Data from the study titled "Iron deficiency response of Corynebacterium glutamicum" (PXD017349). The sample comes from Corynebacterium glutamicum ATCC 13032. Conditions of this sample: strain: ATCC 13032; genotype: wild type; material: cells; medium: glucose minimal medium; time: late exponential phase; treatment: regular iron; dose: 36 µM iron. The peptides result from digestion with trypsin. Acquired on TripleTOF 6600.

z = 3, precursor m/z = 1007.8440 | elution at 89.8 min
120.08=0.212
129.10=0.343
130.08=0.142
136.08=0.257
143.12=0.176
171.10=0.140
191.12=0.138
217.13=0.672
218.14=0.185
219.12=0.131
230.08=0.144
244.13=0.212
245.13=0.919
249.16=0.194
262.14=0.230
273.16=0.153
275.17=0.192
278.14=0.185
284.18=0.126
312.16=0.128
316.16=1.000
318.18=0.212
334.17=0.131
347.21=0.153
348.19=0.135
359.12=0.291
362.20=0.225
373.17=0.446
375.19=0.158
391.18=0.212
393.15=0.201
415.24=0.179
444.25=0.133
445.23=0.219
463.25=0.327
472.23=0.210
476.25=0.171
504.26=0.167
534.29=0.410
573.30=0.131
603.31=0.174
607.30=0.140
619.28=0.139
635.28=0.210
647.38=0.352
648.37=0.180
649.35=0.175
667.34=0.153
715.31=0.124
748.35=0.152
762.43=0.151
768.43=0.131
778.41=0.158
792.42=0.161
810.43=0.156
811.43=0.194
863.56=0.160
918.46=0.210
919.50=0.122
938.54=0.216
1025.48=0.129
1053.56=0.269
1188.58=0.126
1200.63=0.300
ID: GVPFAVEGFGIIYNDEIFDKYIATSGAK
Confidence in the match: probable
Mods: none; Molecular formula: C142H209N31O42; Explained intensity: 36%; Bond coverage: 9 of 27; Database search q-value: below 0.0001; Source protein: ABC-type transporter, periplasmic component (Cgl2461, Q8NMV3); Neutral mass: 3020.510 Da
Ion assignments: 275.17 y3; 362.20 y4; 463.25 y5; 534.29 y6; 647.38 y7; 810.43 y8; 938.54 y9; 1053.56 y10; 1200.63 y11; 792.42 y8-H2O; 129.10 a2; 316.16 internal-PFA; 318.18 internal-FAV; 359.12 internal-NDE; 415.24 internal-VPFA; 120.08 imm(F); 136.08 imm(Y)